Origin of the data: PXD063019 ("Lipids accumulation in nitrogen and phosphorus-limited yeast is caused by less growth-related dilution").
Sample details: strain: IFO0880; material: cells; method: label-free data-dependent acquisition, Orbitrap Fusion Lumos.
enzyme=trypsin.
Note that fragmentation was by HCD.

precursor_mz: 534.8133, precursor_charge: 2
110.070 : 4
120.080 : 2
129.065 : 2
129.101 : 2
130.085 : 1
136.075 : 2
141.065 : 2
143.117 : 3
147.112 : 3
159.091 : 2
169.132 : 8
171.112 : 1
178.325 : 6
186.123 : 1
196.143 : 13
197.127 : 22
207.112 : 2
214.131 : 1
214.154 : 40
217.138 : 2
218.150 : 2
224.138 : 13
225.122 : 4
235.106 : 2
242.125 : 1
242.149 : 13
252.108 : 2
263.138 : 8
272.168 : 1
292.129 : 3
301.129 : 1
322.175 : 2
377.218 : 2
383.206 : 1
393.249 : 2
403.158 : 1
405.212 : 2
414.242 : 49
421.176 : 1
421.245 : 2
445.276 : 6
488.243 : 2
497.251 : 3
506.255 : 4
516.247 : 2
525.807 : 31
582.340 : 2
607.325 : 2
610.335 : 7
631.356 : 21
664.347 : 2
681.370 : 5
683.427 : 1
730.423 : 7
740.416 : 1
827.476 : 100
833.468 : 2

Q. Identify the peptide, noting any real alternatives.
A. QLPVWNLAK
Chance of being right: 99%
Alternatives: none

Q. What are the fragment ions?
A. 147.112: y1 +K | 218.150: y2 +A | 445.276: y4 +NL | 631.356: y5 +W | 730.423: y6 +V | 827.476: y7 +P | 414.242: y7 2+ | 242.149: b2 +QL | 129.101: y1-H2O | 130.085: y1-NH3 | 224.138: b2-H2O | 225.122: b2-NH3 | 322.175: b3-NH3 | 421.245: b4-NH3 | 607.325: b5-NH3 | 833.468: b7-H2O | 214.154: a2 | 525.807: parent-H2O 2+ | 169.132: internal-PV-CO | 197.127: internal-PV | 301.129: internal-WN | 383.206: internal-PVW | 497.251: internal-PVWN | 610.335: internal-PVWNL | 681.370: internal-PVWNLA | 159.091: imm(W)

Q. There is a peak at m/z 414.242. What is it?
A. The ion observed at m/z 414.242 is y7 2+. It represents the last 7 residues (PVWNLAK), charge 2+.